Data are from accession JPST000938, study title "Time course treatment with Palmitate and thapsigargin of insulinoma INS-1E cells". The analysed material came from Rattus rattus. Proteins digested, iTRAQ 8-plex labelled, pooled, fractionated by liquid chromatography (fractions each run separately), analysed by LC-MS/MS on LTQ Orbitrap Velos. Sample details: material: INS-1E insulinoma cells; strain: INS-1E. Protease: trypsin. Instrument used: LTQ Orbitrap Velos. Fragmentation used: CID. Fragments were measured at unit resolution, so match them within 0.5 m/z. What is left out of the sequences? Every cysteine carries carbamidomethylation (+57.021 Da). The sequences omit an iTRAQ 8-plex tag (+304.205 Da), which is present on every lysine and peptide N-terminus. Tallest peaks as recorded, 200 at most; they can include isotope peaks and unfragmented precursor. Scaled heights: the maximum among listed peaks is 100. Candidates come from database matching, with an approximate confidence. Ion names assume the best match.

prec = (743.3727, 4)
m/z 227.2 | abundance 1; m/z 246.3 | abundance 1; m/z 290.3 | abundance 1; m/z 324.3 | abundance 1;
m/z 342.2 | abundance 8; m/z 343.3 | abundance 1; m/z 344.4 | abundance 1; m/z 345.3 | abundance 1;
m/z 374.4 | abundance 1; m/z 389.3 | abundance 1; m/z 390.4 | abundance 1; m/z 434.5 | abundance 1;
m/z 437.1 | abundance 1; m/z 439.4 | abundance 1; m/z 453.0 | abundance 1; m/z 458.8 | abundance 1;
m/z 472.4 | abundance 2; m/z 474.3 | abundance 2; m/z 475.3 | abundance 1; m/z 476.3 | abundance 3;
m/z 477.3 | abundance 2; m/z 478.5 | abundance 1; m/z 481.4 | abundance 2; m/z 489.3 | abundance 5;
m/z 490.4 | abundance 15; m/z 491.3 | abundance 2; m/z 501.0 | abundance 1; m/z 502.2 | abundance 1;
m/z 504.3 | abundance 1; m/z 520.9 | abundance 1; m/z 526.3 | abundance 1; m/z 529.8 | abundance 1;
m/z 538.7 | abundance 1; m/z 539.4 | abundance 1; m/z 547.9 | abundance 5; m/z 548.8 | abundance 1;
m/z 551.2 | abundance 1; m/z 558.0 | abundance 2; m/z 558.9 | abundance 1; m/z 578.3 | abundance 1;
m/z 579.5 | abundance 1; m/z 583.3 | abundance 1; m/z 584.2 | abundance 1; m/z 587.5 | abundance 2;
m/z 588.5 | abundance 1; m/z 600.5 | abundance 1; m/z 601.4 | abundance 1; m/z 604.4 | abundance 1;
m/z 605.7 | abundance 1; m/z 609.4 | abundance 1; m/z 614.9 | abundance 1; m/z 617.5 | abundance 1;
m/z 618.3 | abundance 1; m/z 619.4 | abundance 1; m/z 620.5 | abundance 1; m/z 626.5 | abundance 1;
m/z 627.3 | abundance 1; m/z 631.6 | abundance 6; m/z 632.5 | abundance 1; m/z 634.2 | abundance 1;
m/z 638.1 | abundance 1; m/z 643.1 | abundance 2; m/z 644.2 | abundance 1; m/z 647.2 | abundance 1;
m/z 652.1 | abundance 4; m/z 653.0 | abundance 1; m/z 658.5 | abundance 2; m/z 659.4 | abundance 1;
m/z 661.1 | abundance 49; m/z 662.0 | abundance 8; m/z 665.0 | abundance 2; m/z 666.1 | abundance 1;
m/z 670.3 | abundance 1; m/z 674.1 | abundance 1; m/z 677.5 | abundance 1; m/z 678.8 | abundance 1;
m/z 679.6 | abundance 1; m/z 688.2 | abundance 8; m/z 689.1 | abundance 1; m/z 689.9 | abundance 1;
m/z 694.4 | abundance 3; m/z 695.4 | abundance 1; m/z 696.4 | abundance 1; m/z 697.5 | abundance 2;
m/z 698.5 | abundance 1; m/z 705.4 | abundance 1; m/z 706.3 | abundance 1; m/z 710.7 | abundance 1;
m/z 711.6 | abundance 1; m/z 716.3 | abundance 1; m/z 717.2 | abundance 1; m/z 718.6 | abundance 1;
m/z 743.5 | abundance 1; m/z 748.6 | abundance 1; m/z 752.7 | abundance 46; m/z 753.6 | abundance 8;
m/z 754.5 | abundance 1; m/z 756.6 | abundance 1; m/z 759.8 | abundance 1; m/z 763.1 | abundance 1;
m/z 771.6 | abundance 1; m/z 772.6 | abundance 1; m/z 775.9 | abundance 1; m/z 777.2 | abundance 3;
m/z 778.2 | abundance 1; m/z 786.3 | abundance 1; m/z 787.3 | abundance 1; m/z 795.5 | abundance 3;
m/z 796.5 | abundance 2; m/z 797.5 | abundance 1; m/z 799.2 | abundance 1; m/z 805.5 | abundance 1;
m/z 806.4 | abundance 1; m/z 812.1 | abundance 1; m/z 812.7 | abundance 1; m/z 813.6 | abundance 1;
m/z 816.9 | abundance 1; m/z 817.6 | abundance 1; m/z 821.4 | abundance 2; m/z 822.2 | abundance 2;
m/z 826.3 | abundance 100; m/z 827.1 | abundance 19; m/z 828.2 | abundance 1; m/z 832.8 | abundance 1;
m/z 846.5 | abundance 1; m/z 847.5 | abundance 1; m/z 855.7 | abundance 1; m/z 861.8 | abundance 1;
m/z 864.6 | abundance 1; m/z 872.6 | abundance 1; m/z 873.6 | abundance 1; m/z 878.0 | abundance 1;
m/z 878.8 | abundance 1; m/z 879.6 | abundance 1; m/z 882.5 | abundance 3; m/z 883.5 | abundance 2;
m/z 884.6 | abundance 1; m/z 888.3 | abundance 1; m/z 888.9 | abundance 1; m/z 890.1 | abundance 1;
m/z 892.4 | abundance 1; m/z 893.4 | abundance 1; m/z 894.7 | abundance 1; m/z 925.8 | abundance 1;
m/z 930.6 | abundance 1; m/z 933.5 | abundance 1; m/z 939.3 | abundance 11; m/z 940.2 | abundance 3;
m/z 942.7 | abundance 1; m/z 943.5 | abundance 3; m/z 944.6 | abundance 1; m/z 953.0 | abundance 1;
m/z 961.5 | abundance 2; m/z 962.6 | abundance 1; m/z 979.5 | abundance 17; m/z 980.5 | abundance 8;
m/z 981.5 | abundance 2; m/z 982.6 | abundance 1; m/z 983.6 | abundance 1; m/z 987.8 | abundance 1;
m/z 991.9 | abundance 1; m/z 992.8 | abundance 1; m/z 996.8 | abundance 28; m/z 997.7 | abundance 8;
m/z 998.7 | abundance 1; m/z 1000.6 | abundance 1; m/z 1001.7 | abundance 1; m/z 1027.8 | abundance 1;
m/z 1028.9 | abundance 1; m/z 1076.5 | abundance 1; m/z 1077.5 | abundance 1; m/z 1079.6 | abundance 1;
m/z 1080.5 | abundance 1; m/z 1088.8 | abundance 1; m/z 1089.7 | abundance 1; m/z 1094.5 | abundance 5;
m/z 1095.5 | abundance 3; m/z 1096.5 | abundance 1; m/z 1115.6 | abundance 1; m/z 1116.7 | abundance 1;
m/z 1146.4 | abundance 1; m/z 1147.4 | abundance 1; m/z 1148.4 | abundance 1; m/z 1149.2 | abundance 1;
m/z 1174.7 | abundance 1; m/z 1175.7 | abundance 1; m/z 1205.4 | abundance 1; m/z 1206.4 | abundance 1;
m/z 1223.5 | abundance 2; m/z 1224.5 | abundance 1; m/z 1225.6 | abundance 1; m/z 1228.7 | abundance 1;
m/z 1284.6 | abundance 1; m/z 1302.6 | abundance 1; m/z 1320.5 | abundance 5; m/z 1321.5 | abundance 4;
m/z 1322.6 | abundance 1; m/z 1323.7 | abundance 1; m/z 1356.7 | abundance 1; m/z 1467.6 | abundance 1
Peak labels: 476.3 [y4] | 477.3 [b2] | 478.5 [b2 13C] | 490.4 [y8++] | 547.9 [y9++] | 631.6 [b9++] | 652.1 [y11-H2O++] | 661.1 [y11++] | 688.2 [b10++] | 694.4 [y5] | 695.4 [y5 13C] | 752.7 [b11++] | 795.5 [y6] | 796.5 [y6 13C] | 826.3 [b12++] | 882.5 [y7] | 883.5 [y7 13C] | 939.3 [b14++] | 979.5 [y8] | 980.5 [y8 13C] | 996.8 [b15++] | 1094.5 [y9] | 1095.5 [y9 13C] | 1320.5 [y11] | 1321.5 [y11 13C]
Leading candidate: GDTVARPLFLEFPEDPSTW[+31.9898]SVDR
Confidence: fairly confident
Runners-up: none
Elemental formula: C126[13C]7H200N33[15N]O43
Error: -3.3 ppm
Bond coverage: 11 of 22
Measured neutral mass: 2969.462 Da